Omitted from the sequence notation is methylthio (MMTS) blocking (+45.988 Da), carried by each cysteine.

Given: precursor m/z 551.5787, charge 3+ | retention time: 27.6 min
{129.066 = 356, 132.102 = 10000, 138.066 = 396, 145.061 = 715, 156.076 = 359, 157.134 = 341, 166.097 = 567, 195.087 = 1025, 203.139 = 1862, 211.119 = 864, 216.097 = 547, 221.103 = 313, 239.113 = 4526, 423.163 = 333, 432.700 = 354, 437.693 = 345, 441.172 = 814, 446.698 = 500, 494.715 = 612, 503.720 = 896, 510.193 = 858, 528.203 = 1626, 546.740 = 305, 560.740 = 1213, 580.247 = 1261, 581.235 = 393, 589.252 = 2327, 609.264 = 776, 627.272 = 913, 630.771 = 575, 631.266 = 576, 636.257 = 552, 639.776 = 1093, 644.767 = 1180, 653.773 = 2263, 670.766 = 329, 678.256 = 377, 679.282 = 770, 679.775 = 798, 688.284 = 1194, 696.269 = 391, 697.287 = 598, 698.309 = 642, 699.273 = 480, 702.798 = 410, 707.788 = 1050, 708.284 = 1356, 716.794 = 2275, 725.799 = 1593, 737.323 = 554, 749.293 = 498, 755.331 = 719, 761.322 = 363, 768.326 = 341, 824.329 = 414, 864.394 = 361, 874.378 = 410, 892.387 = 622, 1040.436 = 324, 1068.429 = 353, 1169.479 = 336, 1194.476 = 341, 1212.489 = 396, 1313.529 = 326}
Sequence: HTSDSVAGHNNGESGAL [confident]
Formula: C65H101N23O28
Error: -2.6 ppm
Cleavages seen: 14 of 16
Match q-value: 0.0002
Specificity: one end was not made by the enzyme
Assigned peaks: 132.102 y1; 203.139 y2; 239.113 b2; 441.172 b4; 528.203 b5; 627.272 b6; 698.309 b7; 755.331 b8; 892.387 b9; 446.698 b9 2+; 503.720 b10 2+; 560.740 b11 2+; 589.252 b12 2+; 653.773 b13 2+; 697.287 b14 2+; 725.799 b15 2+; 761.322 b16 2+; 221.103 b2-H2O; 423.163 b4-H2O; 510.193 b5-H2O; 609.264 b6-H2O; 737.323 b8-H2O; 874.378 b9-H2O; 437.693 b9-H2O 2+; 494.715 b10-H2O 2+; 580.247 b12-H2O 2+; 644.767 b13-H2O 2+; 688.284 b14-H2O 2+; 716.794 b15-H2O 2+; 211.119 a2; 864.394 a9; 129.066 internal AG; 145.061 internal SG; 195.087 internal GH; 216.097 internal SGA

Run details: Organism of origin: Marchantia polymorpha. Enzymatic digestion was performed using trypsin. Data were collected with HCD fragmentation on Orbitrap Exploris 480.